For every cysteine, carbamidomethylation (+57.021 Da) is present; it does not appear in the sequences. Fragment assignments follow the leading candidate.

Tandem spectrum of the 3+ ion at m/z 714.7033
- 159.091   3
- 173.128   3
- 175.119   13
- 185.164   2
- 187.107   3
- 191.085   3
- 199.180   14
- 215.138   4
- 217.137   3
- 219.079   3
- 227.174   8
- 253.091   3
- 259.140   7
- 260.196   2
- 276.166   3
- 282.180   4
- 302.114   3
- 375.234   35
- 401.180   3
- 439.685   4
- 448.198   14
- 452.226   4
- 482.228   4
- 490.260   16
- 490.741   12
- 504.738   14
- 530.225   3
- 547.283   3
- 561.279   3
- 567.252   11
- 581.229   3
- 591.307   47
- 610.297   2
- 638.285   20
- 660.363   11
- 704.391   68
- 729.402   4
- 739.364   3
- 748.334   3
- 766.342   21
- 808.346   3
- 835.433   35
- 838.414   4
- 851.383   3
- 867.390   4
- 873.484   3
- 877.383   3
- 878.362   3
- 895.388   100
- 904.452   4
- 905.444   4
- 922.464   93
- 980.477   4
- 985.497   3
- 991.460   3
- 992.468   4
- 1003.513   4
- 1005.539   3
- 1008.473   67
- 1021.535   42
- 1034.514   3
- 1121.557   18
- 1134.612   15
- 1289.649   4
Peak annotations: 175.12 is y1, 187.11 is internal VS, 191.09 is internal SM-CO, 199.18 is internal IL-CO, 215.14 is internal IT, 219.08 is internal SM, 227.17 is internal IL, 253.09 is internal HD, 259.14 is y2-NH3, 276.17 is y2, 375.23 is y3, 439.69 is b8-NH3++, 448.20 is b8++, 452.23 is b4, 490.26 is y4, 504.74 is b9++, 561.28 is b10++, 567.25 is b5, 591.31 is y5, 638.29 is b6, 704.39 is y6, 748.33 is b7-H2O, 766.34 is b7, 835.43 is y7, 867.39 is a8, 877.38 is b8-H2O, 878.36 is b8-NH3, 895.39 is b8, 904.45 is y8-H2O, 905.44 is y8-NH3, 922.46 is y8, 980.48 is a9, 1003.51 is y9-H2O, 1008.47 is b9, 1021.54 is y9, 1121.56 is b10, 1134.61 is y10, 1289.65 is b12-H2O
Peptide matches: {"SNIHDAQEILVSMITDVTR": "firm"}
Mods: none
Elemental formula: C90H152N26O32S
Theoretical neutral mass: 2141.0787 Da
Error: +4.4 ppm
Intensity explained: 88%
Backbone bonds with an ion: 15 of 18
Source protein: Chloride channel CLIC-like protein 1 (MEDL_60750, A0A8S3UUC5)
Location: 130-148
Species: Mytilus edulis
Precursor neutral mass: 2141.088 Da
Termini: one end was not made by the enzyme

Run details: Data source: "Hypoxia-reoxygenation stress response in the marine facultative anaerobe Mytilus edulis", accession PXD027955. In terms of species, the sample is from Mytilus edulis. The sample: material: digestive gland mitochondria; extract: phosphoprotein enrichment; treatment: hypoxia-reoxygenation (10 min anoxia, 15 min reoxygenation). The proteins were cleaved with trypsin. Measured on Q Exactive.